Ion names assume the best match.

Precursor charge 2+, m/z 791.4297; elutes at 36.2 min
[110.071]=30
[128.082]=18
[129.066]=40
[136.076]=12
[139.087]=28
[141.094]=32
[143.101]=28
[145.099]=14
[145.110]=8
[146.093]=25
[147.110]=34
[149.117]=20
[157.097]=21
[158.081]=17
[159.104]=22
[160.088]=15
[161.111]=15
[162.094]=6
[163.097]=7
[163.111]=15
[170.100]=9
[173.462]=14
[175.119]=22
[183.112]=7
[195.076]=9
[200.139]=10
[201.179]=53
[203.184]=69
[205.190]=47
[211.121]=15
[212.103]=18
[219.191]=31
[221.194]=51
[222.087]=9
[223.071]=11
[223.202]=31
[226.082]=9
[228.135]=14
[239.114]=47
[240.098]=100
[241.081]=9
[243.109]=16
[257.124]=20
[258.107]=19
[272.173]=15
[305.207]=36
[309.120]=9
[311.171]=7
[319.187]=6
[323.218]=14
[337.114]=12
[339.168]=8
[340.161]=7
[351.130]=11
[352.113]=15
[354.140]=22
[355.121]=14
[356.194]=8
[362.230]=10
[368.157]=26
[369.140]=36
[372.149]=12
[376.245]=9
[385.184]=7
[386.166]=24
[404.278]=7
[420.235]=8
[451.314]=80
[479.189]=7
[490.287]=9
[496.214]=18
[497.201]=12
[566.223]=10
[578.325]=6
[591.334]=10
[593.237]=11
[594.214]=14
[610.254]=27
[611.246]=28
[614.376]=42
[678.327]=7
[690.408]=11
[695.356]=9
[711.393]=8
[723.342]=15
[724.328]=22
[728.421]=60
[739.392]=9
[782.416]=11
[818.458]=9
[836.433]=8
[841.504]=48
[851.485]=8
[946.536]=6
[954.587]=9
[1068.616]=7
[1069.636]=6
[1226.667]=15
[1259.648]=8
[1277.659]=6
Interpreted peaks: 451.314 y1, 614.376 y2, 728.421 y3, 841.504 y4, 954.587 y5, 1068.616 y6, 257.124 b2, 386.166 b3, 711.393 y3-NH3, 239.114 b2-H2O, 240.098 b2-NH3, 368.157 b3-H2O, 369.140 b3-NH3, 496.214 b4-H2O, 497.201 b4-NH3, 610.254 b5-H2O, 611.246 b5-NH3, 723.342 b6-H2O, 724.328 b6-NH3, 836.433 b7-H2O, 782.416 prec-H2O^2+, 354.140 internal EQN-H2O, 356.194 internal QNI, 372.149 internal EQN, 136.076 imm(Y)
Top candidate: QQEQNIINYK[iTRAQ8plex] (prob. 0.99)
PTMs: an iTRAQ 8-plex tag on K10
Formula: C62[13C]7H112N19[15N]O22
Monoisotopic mass: 1580.8465 Da
Mass error: -1.1 ppm
Explained intensity: 36%
Precursor neutral mass: 1580.845 Da

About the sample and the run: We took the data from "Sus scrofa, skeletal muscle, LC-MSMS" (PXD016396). The sample derives from Sus scrofa domesticus. Conditions of this sample: run type: fraction series; strain: Duroc x Landrace x Large White crossbred; material: longissimus dorsi skeletal muscle; multiplexed diets: control (1.31% lysine), lysine deficiency (0.83% lysine), lysine rescue, pooled reference; fraction: 10. The protease used was trypsin. Which instrument and fragmentation? Orbitrap Fusion and HCD.